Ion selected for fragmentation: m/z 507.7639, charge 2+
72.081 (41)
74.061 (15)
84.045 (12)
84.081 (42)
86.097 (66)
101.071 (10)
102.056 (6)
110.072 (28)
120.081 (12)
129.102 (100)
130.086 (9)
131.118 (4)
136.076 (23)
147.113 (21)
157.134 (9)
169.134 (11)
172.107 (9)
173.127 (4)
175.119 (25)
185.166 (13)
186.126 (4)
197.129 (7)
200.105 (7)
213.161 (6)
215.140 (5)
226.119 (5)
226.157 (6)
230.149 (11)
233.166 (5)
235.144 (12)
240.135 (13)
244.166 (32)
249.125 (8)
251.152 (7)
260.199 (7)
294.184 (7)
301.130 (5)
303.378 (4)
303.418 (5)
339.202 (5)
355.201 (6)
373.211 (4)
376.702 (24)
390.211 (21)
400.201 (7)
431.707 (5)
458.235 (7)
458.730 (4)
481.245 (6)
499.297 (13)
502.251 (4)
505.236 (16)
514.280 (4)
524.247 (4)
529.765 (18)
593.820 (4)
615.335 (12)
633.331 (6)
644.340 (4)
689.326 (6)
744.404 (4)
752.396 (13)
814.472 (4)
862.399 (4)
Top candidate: VYHLEEPK
P(correct): 90%
PTMs: none; Elemental formula: C47H71N11O14; Calculated mass: 1013.5182 Da; Mass error: -4.9 ppm; Share of listed intensity explained: 58%; Bond coverage: 7 of 7; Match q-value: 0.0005; Protein match: Ribosomal oxygenase 1 (RIOX1, Q9H6W3); Position in protein: 576-583; Species: Homo sapiens; Neutral mass: 1013.513 Da; Order taken from the database: none
Fragment ions: 129.102 is y1-H2O, 86.097 is L/I immonium, 84.081 is K-NH3 immonium, 72.081 is V immonium, 244.166 is y2, 110.072 is H immonium, 376.702 is y6++, 136.076 is Y immonium, 147.113 is y1, 752.396 is y6, 84.045 is E-H2O immonium, 235.144 is a2, 615.335 is y5, 130.086 is y1-NH3, 400.201 is b3, 458.235 is y7++, 102.056 is E immonium, 355.201 is y3-H2O, 226.157 is y2-H2O, 502.251 is y4, 373.211 is y3

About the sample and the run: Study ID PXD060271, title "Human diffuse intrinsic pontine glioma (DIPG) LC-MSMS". Taxon: Homo sapiens. Digest: trypsin. Fragmentation by HCD; spectra measured on Q Exactive HF.